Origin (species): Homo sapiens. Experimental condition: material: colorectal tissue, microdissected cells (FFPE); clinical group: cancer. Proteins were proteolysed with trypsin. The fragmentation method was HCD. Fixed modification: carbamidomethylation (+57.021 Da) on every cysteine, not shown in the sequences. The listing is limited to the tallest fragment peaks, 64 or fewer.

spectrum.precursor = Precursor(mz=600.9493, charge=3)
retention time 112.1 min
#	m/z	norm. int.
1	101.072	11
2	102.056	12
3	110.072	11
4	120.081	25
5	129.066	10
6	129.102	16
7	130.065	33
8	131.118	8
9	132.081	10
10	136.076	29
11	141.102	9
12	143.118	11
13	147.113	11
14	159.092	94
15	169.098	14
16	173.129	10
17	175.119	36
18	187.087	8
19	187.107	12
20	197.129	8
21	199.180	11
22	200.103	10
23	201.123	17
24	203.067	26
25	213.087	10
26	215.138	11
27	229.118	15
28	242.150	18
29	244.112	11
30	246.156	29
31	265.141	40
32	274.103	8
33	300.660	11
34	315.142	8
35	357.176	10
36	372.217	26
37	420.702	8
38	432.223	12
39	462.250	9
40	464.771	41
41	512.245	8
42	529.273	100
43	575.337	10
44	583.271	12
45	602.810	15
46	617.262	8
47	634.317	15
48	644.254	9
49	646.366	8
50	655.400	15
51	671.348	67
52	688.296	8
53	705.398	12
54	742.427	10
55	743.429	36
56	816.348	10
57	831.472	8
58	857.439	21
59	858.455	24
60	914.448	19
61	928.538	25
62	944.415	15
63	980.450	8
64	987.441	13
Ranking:
1. LQDMEAQAGWAAPGEAR: confident
PTMs: none | Calculated monoisotopic mass: 1799.8261 Da | Precursor error: -0.0 ppm | Share of listed intensity explained: 46% | Backbone bonds with an ion: 12 of 16 | Protein match: Serine/threonine-protein kinase WNK2 (WNK2, Q9Y3S1) | Protein positions: 2192-2208 | Taxon: Homo sapiens
Peaks accounted for: y5 (529.27), imm(W) (159.09), y7 (671.35), y5^2+ (265.14), y1 (175.12), y2 (246.16), y9 (914.45), b2 (242.15), b9 (944.42), AP internal (169.10), imm(E) (102.06), y4 (432.22), imm(Q) (101.07), y6^2+ (300.66), AQ internal (200.10), b3 (357.18), AG internal (129.07), AP-CO internal (141.10), y5-NH3 (512.25), b6 (688.30), y8-NH3^2+ (420.70), b5 (617.26)